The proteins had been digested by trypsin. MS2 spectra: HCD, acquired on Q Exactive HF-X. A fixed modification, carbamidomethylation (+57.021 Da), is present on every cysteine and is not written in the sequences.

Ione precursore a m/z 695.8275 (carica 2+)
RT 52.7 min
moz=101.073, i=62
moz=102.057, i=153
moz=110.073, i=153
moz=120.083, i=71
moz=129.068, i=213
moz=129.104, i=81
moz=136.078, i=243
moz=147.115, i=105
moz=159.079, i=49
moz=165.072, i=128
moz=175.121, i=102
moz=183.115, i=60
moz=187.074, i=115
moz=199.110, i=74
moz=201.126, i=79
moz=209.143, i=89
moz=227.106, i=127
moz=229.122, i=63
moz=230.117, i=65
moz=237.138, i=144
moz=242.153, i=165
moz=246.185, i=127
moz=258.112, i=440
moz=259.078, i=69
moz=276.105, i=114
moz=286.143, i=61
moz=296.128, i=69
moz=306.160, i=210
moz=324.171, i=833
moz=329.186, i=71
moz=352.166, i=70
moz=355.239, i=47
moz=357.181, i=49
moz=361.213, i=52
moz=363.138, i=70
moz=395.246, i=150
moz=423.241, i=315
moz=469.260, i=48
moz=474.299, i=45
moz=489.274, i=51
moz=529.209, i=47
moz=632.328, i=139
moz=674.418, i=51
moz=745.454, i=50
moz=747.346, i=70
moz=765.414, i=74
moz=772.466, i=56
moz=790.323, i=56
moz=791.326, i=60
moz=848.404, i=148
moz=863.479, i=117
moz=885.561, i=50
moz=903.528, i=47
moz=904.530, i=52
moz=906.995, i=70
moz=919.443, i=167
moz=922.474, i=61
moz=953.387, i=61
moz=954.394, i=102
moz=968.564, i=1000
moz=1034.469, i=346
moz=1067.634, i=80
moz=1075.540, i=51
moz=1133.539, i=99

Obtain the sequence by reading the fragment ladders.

The precursor at m/z 695.8275, charge 2+, has a neutral mass of 1389.640 Da.

y series, read from the C-terminus, beginning at water plus a proton (19.018):
y1 175.121: +156.103 = R
y3 469.260: +294.139 = perhaps F + F
y4 632.328: +163.068 = Y
y6 848.404: +216.076 = possibly D + T, or E + S
y7 919.443: +71.039 = A
y8 1034.469: +115.026 = D
y9 1133.539: +99.070 = V
Last y ion to whole peptide (MH+): 257.11 = possibly A + W, or E + Q

b series, read from the N-terminus, starting from a proton (1.007):
b(n) 129.068: +128.061 = possibly Q, or A + G
b(n) 258.112: +129.044 = E
b(n) 357.181: +99.069 = V

These singly charged ions give only part of the sequence: [128.061 Da]EVDA[216.076 Da]Y[294.139 Da]R.

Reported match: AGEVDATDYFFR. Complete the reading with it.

AG accounts for the 128.061 gap (calc. 128.059).
TD accounts for the 216.076 gap (calc. 216.075).
FF accounts for the 294.139 gap (calc. 294.137).
Whole peptide: calculated 1389.620 Da, measured 1389.640.

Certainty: 0.99
Fragment annotation:
m/z 175.121: y1+
m/z 469.260: y3+
m/z 632.328: y4+
m/z 848.404: y6+
m/z 919.443: y7+
m/z 1034.469: y8+
m/z 1133.539: y9+
m/z 129.068: b2+
m/z 258.112: b3+
m/z 357.181: b4+
m/z 101.073: a2+
m/z 230.117: a3+
m/z 329.186: a4+
m/z 286.143: int. GEV
m/z 102.057: E immonium
m/z 120.083: F immonium
m/z 136.078: Y immonium
Probable co-eluting peptide: FDHEFNYPESAASIIDVK [z=3] - y1+ 147.115, y2+ 246.185, y3+ 361.213, y4+ 474.299, b4+ 529.209, y6+ 674.418, y7+ 745.454, b6+ 790.323, y9+ 903.528, b7+ 953.387